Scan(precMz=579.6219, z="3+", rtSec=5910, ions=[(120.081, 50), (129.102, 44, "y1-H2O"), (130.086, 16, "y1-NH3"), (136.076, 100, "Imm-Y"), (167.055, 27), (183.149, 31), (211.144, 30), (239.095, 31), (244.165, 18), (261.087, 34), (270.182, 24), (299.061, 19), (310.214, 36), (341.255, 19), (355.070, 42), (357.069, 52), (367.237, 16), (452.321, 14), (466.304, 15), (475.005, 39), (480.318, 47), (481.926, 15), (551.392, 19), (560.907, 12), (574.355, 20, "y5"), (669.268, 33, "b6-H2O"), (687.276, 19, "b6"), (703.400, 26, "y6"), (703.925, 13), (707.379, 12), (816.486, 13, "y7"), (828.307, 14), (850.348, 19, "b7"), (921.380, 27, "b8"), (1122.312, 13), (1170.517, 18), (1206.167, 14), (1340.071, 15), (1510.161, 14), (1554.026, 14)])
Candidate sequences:
* HSM[Oxidation]DLSYALETVLNK: 90%
Formula: C75H121N19O26S; Mass error: -0.7 ppm; Cleavages seen: 5 of 14; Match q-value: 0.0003

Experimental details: Organism of origin: Homo sapiens. The sample: strain: MDA-MB-231; material: cell lysate; extract: RNA pull-down with biotinylated antisense probe, on-bead tryptic digest. The peptides come from proteins digested with trypsin. Spectra from Orbitrap Exploris 480, fragmentation method HCD.